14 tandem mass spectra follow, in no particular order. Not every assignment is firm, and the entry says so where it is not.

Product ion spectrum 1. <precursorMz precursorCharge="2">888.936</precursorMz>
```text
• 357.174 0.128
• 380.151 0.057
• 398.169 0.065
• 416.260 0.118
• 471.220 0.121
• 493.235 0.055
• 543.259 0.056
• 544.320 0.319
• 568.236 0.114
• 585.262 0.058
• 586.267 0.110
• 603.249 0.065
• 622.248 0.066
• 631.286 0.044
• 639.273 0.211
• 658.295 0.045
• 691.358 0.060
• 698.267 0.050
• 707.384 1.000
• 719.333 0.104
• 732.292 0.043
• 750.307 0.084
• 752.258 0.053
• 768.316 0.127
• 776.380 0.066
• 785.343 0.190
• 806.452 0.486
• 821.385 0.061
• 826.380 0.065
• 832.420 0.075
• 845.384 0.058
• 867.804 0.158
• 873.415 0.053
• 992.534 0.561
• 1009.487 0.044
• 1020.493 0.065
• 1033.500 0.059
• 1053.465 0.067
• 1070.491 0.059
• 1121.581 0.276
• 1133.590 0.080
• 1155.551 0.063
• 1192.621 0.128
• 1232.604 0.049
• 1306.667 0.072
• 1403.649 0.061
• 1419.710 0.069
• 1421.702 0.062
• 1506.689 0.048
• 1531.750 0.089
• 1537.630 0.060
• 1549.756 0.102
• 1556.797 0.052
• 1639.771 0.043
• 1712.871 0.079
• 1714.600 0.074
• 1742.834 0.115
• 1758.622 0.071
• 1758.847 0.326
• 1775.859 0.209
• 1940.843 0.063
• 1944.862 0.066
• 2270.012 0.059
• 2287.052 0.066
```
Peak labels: 416.260 = y4+, 544.320 = y5+, 707.384 = y6+, 806.452 = y7+, 992.534 = y8+, 1121.581 = y9+, 1192.621 = y10+, 1306.667 = y11+, 357.174 = b3+, 471.220 = b4+, 585.262 = b5+, 785.343 = b7+, 1070.491 = b9+, 568.236 = b5-NH3+, 639.273 = b6-NH3+, 768.316 = b7-NH3+, 1053.465 = b9-NH3+
Interpretation: N(deam)LQNNAEWVYQGAIR
Reliability: 40%
Other candidates: NLQ(deam)NNAEWVYQGAIR [35%]; NLQN(deam)NAEWVYQGAIR [20%]

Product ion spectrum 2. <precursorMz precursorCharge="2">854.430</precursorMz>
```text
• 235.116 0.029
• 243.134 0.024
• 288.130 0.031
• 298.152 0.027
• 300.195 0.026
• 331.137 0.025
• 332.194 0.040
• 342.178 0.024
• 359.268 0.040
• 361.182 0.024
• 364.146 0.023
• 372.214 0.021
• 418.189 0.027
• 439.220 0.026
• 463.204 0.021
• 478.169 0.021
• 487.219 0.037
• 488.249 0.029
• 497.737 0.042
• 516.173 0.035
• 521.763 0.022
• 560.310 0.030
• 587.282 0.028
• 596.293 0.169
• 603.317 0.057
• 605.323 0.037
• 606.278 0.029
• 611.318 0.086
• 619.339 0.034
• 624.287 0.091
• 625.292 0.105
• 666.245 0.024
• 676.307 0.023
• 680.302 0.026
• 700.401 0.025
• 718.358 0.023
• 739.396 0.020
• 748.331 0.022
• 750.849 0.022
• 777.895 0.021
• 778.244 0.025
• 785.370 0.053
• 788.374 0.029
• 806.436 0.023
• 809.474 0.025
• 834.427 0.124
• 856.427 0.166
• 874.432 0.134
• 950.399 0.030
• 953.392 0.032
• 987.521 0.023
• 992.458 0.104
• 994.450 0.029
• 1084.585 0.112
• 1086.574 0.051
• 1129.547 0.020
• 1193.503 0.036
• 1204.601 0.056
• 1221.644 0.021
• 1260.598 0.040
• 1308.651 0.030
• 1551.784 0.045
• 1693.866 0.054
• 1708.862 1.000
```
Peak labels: 359.268 = y3+, 874.432 = y7+, 987.521 = y8+, 1084.585 = y9+, 1221.644 = y10+, 611.318 = y10++, 1308.651 = y11+, 1551.784 = y13+, 624.287 = b6+, 834.427 = b8+, 856.427 = y7-H2O+, 1204.601 = y10-NH3+, 606.278 = b6-H2O+, 521.763 = b10-H2O++, 596.293 = a6+, 806.436 = a8+
Interpretation: GVGWSHPLPQ(deam)C(cam)EIVK
Reliability: 90%

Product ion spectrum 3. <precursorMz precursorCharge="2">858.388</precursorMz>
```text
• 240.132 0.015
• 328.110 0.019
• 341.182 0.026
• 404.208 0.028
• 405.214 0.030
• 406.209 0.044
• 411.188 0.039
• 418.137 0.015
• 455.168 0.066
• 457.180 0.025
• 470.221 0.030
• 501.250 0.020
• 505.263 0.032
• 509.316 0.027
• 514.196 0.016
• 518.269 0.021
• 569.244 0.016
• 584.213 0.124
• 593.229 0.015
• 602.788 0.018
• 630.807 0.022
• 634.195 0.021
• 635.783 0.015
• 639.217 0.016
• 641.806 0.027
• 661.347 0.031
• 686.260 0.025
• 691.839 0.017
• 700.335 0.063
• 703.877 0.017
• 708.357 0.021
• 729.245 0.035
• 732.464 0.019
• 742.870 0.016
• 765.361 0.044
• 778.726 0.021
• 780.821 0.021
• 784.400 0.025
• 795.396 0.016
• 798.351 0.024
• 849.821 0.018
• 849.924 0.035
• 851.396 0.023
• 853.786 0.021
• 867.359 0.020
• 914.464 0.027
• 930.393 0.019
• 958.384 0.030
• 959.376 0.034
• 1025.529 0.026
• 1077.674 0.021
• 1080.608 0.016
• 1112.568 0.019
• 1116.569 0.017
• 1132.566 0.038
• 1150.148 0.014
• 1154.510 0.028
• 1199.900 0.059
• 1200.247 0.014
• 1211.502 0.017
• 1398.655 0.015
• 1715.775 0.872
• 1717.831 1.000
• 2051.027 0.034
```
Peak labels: 404.208 = y4+, 505.263 = y5+, 661.347 = y7+, 1132.566 = y11+, 1398.655 = y13+, 765.361 = y14++, 455.168 = b4+, 584.213 = b5+, 798.351 = b7+, 958.384 = b8+, 1211.502 = b11+, 1715.775 = prec+
Interpretation: DAMHETLC(cam)PGVTDAAK
Reliability: 90%

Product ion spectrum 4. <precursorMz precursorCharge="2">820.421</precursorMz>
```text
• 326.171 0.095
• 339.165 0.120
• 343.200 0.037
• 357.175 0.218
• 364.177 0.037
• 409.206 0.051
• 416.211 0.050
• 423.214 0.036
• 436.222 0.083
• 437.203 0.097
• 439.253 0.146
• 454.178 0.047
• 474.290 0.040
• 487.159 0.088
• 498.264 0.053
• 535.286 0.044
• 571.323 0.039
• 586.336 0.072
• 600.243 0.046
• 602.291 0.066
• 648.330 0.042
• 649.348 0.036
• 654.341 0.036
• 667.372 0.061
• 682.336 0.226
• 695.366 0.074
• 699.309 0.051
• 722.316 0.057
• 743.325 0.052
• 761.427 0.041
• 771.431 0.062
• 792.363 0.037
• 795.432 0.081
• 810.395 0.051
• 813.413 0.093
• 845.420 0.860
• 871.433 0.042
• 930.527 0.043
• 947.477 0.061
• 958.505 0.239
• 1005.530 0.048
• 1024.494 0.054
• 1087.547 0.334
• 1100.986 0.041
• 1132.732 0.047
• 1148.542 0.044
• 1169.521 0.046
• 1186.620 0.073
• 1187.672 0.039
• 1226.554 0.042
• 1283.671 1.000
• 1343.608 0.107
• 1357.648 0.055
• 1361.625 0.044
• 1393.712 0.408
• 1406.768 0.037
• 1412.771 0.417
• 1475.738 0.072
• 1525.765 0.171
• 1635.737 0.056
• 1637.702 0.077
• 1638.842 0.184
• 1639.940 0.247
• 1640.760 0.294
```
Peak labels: 474.290 = y4+, 845.420 = y7+, 423.214 = y7++, 958.505 = y8+, 1087.547 = y9+, 1186.620 = y10+, 1283.671 = y11+, 357.175 = b3+, 682.336 = b6+, 795.432 = b7+, 1393.712 = y12-H2O+, 339.165 = b3-H2O+, 436.222 = b4-H2O+, 437.203 = b4-NH3+, 535.286 = b5-H2O+, 1148.542 = b10-H2O+, 1475.738 = b13-H2O+, 326.171 = PVE internal, 439.253 = PVEL internal, 487.159 = PNC(cam)N(deam) internal, 600.243 = PNC(cam)N(deam)L internal
Interpretation: EVQPVELPNC(cam)N(deam)LVK
Reliability: 80%
Other candidates: other [20%]

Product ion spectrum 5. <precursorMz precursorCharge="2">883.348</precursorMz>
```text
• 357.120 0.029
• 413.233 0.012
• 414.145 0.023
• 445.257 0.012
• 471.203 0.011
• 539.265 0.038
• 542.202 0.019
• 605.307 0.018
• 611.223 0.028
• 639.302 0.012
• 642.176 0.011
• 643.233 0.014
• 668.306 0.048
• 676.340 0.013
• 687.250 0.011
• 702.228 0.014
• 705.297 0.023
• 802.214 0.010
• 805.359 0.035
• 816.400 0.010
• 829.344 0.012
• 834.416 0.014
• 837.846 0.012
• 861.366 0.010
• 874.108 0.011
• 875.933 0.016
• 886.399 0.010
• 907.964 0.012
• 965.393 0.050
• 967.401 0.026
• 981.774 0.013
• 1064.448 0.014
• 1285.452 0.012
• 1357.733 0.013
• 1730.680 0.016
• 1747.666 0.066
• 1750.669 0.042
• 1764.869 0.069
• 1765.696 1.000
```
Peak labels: 539.265 = y5+, 668.306 = y6+, 805.359 = y7+, 965.393 = y8+, 1064.448 = y9+, 705.297 = y12++, 357.120 = b3+, 414.145 = b4+, 542.202 = b5+, 702.228 = b6+, 1765.696 = prec+
Interpretation: C(cam)VN(-nh3)GQC(cam)VC(cam)HEGFMGK
Reliability: 70%
Other candidates: other [30%]

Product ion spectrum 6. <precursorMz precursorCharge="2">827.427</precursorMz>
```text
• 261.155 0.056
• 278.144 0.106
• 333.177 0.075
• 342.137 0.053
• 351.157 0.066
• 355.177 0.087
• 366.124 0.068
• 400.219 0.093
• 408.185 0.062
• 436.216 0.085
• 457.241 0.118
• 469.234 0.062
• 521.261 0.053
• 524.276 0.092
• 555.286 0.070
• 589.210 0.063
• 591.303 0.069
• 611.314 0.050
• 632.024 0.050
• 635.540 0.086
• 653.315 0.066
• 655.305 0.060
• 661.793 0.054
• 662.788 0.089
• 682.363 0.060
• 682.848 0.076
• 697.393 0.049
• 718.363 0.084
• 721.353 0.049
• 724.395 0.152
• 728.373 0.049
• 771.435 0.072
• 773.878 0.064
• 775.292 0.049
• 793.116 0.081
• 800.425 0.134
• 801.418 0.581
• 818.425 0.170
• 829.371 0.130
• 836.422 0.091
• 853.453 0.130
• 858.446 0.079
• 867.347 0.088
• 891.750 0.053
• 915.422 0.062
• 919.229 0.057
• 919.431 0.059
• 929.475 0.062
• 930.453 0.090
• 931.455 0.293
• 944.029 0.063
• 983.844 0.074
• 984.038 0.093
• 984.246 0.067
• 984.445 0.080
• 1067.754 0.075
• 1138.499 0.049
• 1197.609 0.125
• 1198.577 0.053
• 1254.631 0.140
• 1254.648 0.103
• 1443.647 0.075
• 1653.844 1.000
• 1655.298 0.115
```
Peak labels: 333.177 = y3+, 930.453 = y9+, 1197.609 = y12+, 1254.631 = y13+, 400.219 = b4+, 457.241 = b5+, 611.314 = b7+, 724.395 = b8+, 682.848 = y14-H2O++, 718.363 = y15-H2O++, 836.422 = b9-NH3+, 818.425 = prec-H2O++, 1653.844 = prec+
Interpretation: VTAQGPGLEPSGNIAN(deam)K
Reliability: 55%
Other candidates: VTAQGPGLEPSGN(deam)IANK [25%]; other [20%]

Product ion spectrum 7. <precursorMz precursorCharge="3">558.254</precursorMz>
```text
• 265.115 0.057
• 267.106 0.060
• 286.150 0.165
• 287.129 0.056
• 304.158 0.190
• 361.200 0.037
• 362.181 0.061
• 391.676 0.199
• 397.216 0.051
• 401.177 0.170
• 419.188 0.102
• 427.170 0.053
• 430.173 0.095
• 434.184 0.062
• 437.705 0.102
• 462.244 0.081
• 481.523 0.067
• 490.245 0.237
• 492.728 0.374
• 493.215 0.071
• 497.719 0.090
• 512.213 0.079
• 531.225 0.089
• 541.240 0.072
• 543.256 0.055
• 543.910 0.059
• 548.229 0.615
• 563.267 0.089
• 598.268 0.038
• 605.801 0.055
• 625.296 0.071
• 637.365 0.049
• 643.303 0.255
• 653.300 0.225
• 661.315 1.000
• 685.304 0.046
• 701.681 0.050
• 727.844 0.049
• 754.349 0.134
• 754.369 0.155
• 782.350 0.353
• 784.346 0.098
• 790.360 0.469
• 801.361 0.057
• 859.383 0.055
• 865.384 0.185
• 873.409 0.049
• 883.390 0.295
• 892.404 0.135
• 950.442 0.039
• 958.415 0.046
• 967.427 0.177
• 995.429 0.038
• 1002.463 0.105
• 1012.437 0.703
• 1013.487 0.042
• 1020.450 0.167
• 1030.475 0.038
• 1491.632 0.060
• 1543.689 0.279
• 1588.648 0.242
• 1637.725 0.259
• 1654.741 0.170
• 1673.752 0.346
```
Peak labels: 304.158 = y2+, 419.188 = y3+, 548.229 = y4+, 661.315 = y5+, 790.360 = y6+, 1020.450 = y8+, 490.245 = b4+, 653.300 = b5+, 782.350 = b6+, 391.676 = b6++, 883.390 = b7+, 1012.437 = b8+, 563.267 = b9++, 685.304 = b11++, 286.150 = y2-H2O+, 401.177 = y3-H2O+, 643.303 = y5-H2O+, 873.409 = y7-H2O+, 361.200 = b3-H2O+, 362.181 = b3-NH3+, 865.384 = b7-H2O+, 995.429 = b8-NH3+, 497.719 = b8-H2O++, 462.244 = a4+, 754.349 = a6+
Interpretation: QLHE(-h2o)YETELEDER
Reliability: 85%
Other candidates: other [15%]

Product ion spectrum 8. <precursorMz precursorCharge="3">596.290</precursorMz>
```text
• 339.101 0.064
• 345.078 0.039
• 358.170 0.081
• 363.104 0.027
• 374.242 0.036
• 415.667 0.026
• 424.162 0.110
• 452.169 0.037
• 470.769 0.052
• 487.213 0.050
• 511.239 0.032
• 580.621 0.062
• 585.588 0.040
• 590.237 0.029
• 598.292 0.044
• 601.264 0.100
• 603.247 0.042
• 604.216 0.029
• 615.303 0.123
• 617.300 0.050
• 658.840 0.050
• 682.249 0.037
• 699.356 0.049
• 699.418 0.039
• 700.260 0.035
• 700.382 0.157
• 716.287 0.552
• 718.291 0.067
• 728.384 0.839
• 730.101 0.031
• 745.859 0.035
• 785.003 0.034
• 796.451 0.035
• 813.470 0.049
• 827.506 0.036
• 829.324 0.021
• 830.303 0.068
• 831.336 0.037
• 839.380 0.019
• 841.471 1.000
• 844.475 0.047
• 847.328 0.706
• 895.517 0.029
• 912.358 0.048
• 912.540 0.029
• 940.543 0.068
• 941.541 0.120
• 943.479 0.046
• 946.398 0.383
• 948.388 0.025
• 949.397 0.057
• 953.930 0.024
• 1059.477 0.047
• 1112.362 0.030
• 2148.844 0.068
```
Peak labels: 358.170 = y3+, 601.264 = y5+, 716.287 = y6+, 847.328 = y7+, 424.162 = y7++, 946.398 = y8+, 1059.477 = y9+, 615.303 = b5+, 728.384 = b6+, 841.471 = b7+, 940.543 = b8+, 470.769 = b8++, 829.324 = y7-H2O+, 830.303 = y7-NH3+, 813.470 = a7+, 912.540 = a8+
Interpretation: KLEDEILVMDDQN(-nh3)NK
Reliability: 30%
Other candidates: KLEDEILVMDDQNN(-nh3)K [30%]; KLEDEILVMDDQ(-nh3)NNK [10%]; other [30%]

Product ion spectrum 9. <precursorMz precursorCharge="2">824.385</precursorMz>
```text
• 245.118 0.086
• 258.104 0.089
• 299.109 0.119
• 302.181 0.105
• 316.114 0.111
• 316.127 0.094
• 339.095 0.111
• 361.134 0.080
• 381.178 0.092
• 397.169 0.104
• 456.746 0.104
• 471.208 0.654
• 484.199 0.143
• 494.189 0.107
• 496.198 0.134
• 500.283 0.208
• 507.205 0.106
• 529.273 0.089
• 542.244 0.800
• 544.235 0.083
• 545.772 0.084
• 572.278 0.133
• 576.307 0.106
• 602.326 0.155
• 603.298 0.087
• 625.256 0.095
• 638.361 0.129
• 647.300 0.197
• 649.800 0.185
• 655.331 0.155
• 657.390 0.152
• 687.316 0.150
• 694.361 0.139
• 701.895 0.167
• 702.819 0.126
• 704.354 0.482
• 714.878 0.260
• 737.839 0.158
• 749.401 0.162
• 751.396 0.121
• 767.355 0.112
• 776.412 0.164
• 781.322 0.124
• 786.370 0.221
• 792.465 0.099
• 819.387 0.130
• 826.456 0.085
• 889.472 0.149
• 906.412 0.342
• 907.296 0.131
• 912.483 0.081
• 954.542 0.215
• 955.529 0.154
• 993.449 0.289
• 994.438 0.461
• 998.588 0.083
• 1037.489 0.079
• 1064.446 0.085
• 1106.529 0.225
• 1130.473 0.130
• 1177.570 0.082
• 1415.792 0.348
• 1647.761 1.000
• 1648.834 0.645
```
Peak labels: 603.298 = y5+, 704.354 = y6+, 819.387 = y7+, 906.412 = y8+, 993.449 = y9+, 1106.529 = y10+, 1177.570 = y11+, 471.208 = b4+, 542.244 = b5+, 655.331 = b6+, 687.316 = y6-NH3+, 702.819 = y13-NH3++, 1647.761 = prec+, 316.114 = EDA internal
Interpretation: (+26)-SLEDALSSDTSGHFR
Reliability: 85%
Other candidates: other [15%]

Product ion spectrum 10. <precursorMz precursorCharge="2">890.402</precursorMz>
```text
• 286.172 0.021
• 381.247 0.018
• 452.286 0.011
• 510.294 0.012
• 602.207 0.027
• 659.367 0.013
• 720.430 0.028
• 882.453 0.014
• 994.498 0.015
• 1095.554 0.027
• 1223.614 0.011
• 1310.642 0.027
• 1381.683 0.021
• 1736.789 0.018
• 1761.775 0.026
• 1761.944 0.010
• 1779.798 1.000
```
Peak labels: 659.367 = y5+, 602.207 = b5+, 1779.798 = prec+
Interpretation: TAEYDVAYGESHLFR and a sodium ion in place of a proton (+21.982 Da), position not fixed by the fragments
Reliability: 40%
Other candidates: other [60%]

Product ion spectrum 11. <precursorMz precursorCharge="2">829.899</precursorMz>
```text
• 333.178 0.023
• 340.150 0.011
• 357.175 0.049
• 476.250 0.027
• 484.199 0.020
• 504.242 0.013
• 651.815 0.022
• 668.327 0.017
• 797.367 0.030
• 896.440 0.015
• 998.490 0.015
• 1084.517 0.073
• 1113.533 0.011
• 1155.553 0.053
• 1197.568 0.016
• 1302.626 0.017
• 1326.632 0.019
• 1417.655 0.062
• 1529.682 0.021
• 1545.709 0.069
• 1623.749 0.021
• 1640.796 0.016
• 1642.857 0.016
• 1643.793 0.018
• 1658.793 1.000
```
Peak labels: 333.178 = y3+, 797.367 = y7+, 896.440 = y8+, 1084.517 = y10+, 1155.553 = y11+, 1302.626 = y12+, 651.815 = y12++, 1417.655 = y13+, 1545.709 = y14+, 357.175 = b3+, 504.242 = b4+, 1197.568 = b11+, 1326.632 = b12+, 340.150 = b3-NH3+, 476.250 = a4+, 1658.793 = prec+
Interpretation: LQDFASTVEALEEGK plus a sodium ion in place of a proton (+21.982 Da), site not determined
Reliability: 90%

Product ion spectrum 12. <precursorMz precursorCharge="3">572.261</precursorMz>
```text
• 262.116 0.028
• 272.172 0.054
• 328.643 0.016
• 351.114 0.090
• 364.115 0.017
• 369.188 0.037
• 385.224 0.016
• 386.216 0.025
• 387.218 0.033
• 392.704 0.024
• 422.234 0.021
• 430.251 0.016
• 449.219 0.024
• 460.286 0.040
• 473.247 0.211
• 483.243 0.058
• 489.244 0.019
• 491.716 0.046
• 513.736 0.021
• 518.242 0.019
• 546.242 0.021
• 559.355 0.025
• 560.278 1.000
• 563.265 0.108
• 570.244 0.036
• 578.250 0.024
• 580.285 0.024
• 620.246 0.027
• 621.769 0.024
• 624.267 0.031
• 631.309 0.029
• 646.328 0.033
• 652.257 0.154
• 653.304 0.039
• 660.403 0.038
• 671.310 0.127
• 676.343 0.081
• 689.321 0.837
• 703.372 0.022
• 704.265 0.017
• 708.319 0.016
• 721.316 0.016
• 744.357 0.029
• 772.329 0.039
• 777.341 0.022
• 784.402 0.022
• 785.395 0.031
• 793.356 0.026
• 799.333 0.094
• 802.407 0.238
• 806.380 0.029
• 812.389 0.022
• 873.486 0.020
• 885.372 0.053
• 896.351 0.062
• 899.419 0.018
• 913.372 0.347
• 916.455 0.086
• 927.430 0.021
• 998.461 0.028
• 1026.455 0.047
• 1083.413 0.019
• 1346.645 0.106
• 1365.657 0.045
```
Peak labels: 272.172 = y2+, 386.216 = y3+, 473.247 = y4+, 560.278 = y5+, 689.321 = y6+, 802.407 = y7+, 916.455 = y8+, 351.114 = b2+, 652.257 = b5+, 799.333 = b6+, 913.372 = b7+, 1026.455 = b8+, 513.736 = b8++, 578.250 = b9++, 621.769 = b10++, 369.188 = y3-NH3+, 671.310 = y6-H2O+, 784.402 = y7-H2O+, 392.704 = y7-H2O++, 899.419 = y8-NH3+, 1346.645 = y12-H2O+, 896.351 = b7-NH3+, 624.267 = a5+, 885.372 = a7+, 998.461 = a8+, 449.219 = PGFF internal, 563.265 = PGFFN internal, 676.343 = PGFFNL internal
Interpretation: C(cys)KPGFFNLESSNPR
Reliability: 90%

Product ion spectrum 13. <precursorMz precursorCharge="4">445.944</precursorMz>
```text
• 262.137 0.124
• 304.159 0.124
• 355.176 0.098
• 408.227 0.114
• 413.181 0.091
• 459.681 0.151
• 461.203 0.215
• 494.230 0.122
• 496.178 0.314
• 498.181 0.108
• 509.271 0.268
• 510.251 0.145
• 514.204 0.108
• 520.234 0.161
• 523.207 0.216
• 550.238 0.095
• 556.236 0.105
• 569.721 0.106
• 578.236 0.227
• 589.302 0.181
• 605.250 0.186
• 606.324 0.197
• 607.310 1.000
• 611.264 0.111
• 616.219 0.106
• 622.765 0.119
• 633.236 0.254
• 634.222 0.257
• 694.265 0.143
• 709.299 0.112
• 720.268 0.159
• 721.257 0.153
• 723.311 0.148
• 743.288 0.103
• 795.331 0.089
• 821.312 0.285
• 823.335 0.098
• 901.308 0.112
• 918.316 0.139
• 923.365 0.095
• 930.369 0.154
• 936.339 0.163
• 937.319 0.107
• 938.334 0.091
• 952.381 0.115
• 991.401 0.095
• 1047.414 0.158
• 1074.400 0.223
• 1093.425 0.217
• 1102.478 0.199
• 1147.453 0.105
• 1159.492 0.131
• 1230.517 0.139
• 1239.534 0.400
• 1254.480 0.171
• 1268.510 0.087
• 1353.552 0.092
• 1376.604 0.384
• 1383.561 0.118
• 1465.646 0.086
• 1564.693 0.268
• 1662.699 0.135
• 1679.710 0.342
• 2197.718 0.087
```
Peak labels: 262.137 = y2+, 510.251 = y4+, 607.310 = y5+, 304.159 = y5++, 494.230 = y8++, 1102.478 = y9+, 1239.534 = y10+, 1376.604 = y11+, 1564.693 = y13+, 1679.710 = y14+, 589.302 = y5-H2O+, 611.264 = y10-H2O++, 723.311 = y12-H2O++, 1662.699 = y14-NH3+, 1254.480 = b11-NH3+, 461.203 = PTFN(deam) internal, 496.178 = HDQD internal
Interpretation: TDTSHHDQDHPTFN(deam)K
Reliability: 90%

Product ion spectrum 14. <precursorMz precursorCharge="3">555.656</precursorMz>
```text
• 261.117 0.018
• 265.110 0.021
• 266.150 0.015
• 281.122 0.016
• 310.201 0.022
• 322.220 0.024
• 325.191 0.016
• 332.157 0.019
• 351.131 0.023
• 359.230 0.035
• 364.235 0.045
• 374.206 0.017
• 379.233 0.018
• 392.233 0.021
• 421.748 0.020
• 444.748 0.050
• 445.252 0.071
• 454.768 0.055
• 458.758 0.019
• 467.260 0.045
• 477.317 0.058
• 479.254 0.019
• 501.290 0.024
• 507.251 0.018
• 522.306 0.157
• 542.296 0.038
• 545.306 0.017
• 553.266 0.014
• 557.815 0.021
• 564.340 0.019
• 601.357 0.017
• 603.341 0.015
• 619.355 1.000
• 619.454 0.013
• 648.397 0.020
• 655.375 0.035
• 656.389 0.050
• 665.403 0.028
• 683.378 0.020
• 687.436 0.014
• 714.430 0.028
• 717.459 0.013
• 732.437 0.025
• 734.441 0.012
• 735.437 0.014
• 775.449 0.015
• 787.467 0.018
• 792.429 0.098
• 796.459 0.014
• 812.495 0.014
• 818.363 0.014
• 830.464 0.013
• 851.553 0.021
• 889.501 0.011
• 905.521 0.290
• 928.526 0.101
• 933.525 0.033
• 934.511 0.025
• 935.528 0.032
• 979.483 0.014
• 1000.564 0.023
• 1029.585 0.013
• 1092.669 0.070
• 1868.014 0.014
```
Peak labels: 522.306 = y4+, 619.355 = y5+, 732.437 = y6+, 1000.564 = y9+, 364.235 = b3+, 477.317 = b4+, 564.340 = b5+, 665.403 = b6+, 933.525 = b9+, 467.260 = b9++, 542.296 = y10-H2O++, 775.449 = b7-H2O+, 1029.585 = b10-NH3+, 905.521 = a9+, 374.206 = IPY internal
Interpretation: IHLISTQS(-h2o)AIPYALR
Reliability: 70%
Other candidates: IHLIST(-h2o)QSAIPYALR [15%]; other [15%]

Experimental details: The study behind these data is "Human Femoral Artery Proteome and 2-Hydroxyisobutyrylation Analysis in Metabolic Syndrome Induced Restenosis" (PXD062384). The material is from Homo sapiens. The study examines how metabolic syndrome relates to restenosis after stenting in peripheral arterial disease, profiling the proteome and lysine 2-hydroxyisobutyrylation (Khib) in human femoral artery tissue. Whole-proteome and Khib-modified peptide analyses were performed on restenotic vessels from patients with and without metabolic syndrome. enzyme=trypsin. These spectra were measured on timsTOF Pro. Multiply charged fragments may be listed at their singly charged m/z, since the data were charge-deconvoluted.